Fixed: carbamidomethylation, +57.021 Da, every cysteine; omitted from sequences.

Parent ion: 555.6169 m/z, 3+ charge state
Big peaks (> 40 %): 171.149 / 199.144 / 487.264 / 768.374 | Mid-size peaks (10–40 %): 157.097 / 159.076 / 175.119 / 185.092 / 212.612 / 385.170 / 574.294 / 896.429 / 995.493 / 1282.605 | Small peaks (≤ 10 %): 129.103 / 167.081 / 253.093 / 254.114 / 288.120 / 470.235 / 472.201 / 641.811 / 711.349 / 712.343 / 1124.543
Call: VVSPSAEVQGHSPSQR, probability 0.99
PTMs: none | Elemental formula: C69H113N23O25 | Mass error: +0.6 ppm | Bonds covered: 10 of 15 | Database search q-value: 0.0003 | Measured neutral mass: 1663.829 Da | Stretches of unproven order: S3-P4, S5-A6, P13-Q15
Fragment ions:
171.15: a2
768.37: y7
199.14: b2
487.26: y4
896.43: y8
185.09: internal SP
157.10: internal SP-CO
574.29: y5
995.49: y9
175.12: y1
385.17: internal PSAE
159.08: internal SA
1282.61: y12
1124.54: y10
711.35: y6
288.12: internal SAE
470.24: y4-NH3
641.81: y12++
167.08: internal SP-H2O

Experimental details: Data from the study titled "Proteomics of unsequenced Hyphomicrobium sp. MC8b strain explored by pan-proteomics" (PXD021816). Species sampled: Hyphomicrobium sp. MC8b. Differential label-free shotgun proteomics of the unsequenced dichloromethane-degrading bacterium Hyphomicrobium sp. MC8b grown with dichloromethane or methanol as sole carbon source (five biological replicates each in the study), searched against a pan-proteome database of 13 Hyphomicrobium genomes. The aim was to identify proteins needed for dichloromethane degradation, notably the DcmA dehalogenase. The proteins had been digested by trypsin. MS/MS acquired on Q Exactive HF.